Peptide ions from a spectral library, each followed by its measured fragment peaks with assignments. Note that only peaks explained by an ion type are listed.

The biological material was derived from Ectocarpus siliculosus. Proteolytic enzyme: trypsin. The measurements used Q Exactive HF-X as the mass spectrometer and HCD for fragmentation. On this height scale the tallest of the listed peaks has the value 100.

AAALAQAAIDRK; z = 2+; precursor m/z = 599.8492
84.045 = 18 Q-NH3 immonium
84.082 = 47 K-NH3 immonium
86.097 = 10 L/I immonium
101.072 = 20 Q immonium
129.103 = 100 y1-H2O
130.086 = 26 y1-NH3
143.082 = 10 b2
147.113 = 40 y1
214.119 = 22 b3
673.400 = 9 y6
801.459 = 13 y7
872.496 = 17 y8
Est. probability: 99%

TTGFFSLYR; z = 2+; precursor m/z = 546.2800
86.097 = 46 L/I immonium
120.081 = 52 F immonium
136.076 = 68 Y immonium
175.106 = 64 a2
203.102 = 41 b2
242.114 = 21 b3-H2O
538.293 = 100 y4
685.368 = 53 y5
832.434 = 16 y6
889.458 = 80 y7
Est. probability: 99%

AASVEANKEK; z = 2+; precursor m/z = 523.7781
84.082 = 32 K-NH3 immonium
115.087 = 57 a2
129.103 = 100 y1-H2O
130.087 = 18 y1-NH3
143.082 = 64 b2
147.113 = 55 y1
212.104 = 20 b3-H2O
409.228 = 46 y7++
452.742 = 53 y8++
488.259 = 28 y9++
589.331 = 34 y5
700.363 = 19 y6-H2O
718.374 = 69 y6
817.437 = 19 y7
904.479 = 42 y8
Est. probability: 99%

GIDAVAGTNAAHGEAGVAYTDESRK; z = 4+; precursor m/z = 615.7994
171.113 = 63 b2
187.072 = 39 internal DA
286.140 = 100 b3
329.182 = 17 a4
357.177 = 43 b4
368.186 = 16 y6++
390.247 = 15 y3
449.717 = 26 y7++
485.237 = 21 y8++
519.293 = 22 y4
634.316 = 36 y5
645.302 = 12 y19+++
668.983 = 24 y20+++
735.363 = 77 y6
760.359 = 27 y14++
795.877 = 15 y15++
880.411 = 12 y7-H2O
888.418 = 11 y17++
898.427 = 60 y7
938.940 = 15 y18++
967.456 = 43 y19++
969.464 = 55 y8
993.966 = 10 y20-H2O++
1002.973 = 55 y20++
1125.548 = 10 y10
1382.663 = 16 y13
Est. probability: 99%